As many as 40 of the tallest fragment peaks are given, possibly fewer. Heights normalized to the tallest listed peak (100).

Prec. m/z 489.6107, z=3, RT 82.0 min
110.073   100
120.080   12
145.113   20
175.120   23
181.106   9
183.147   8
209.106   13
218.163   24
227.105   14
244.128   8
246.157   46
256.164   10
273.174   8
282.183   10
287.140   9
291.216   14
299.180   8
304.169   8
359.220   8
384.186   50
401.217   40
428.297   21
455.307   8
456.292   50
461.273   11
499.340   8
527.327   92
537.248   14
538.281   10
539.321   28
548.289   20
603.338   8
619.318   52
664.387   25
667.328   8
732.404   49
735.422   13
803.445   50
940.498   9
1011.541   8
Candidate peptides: {"(+144.10)-TPIAHALAFPER": "99%"}
Mods: an iTRAQ 4-plex tag on the N-terminus; Molecular formula: C65[13C]3H107N18[15N]O17; Calculated monoisotopic mass: 1465.8163 Da; Precursor error: -4.1 ppm; Bond coverage: 9 of 11; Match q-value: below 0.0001; Observed mass: 1465.810 Da; Order taken from the database: P2-I3, P10-E11
Fragment ions:
immonium H: 110.07
immonium F: 120.08
y1: 175.12
a1: 218.16
b1: 246.16
internal-ALA: 256.16
internal-PIA: 282.18
y2-NH3: 287.14
y3-NH3: 384.19
y3: 401.22
a3: 428.30
b3: 456.29
b4: 527.33
y4: 548.29
y5: 619.32
b5: 664.39
y6: 732.40
b6: 735.42
y7: 803.45
y8: 940.50
y9: 1011.54

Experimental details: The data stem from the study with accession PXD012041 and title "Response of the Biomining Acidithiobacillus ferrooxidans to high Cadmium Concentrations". Origin (species): Acidithiobacillus ferrooxidans ATCC 53993. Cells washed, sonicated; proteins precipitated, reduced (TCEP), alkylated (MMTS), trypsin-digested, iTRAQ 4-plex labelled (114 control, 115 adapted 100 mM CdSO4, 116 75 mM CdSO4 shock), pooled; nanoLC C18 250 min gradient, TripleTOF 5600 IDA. Conditions of this sample: strain: ATCC 53993; material: cells; itraq mix: control (114), adapted to 100 mM CdSO4 (115), 60 min shock in 75 mM CdSO4 (116). Proteins were proteolysed with trypsin. Data acquired on TripleTOF 5600.